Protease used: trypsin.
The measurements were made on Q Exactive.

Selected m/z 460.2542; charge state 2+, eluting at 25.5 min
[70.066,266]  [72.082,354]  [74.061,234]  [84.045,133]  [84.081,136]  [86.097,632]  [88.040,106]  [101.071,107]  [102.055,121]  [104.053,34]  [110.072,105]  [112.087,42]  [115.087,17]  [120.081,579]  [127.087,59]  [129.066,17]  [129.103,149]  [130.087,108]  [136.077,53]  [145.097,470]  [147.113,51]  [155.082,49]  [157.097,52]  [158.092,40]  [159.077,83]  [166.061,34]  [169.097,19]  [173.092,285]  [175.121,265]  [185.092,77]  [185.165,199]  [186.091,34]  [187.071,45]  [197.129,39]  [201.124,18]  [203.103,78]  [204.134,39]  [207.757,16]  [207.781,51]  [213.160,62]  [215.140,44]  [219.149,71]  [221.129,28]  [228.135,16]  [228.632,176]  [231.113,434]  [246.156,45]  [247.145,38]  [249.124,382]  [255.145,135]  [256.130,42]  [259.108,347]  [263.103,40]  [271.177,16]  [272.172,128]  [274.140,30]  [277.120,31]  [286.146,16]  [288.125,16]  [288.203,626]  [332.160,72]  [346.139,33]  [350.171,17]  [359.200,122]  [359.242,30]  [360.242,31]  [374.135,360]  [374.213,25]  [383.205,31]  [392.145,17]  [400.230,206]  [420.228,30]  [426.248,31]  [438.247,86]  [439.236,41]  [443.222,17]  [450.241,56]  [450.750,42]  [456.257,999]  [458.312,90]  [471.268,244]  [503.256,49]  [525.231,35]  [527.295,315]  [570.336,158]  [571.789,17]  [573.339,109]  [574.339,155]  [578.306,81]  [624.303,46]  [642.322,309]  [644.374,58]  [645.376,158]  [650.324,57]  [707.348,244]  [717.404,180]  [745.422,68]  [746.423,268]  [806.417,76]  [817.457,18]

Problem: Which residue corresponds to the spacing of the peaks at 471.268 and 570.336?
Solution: Peak-to-peak difference 99.068; matches valine (V), residue mass 99.068.

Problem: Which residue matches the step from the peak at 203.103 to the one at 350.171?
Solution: The observed gap, 147.068, agrees with the residue mass of phenylalanine (F), 147.068.

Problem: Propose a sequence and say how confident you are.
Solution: TTFVAPAGR (prob. 99%)

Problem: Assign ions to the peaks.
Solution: 70.066 [imm P] | 72.082 [imm V] | 74.061 [a1+] | 112.087 [imm R-NH3] | 120.081 [imm F] | 158.092 [y1-NH3+] | 175.121 [y1+] | 185.092 [b2-H2O+] | 203.103 [b2+] | 332.160 [b3-H2O+] | 350.171 [b3+] | 383.205 [y4-NH3+] | 400.230 [y4+] | 471.268 [y5+] | 570.336 [y6+] | 717.404 [y7+]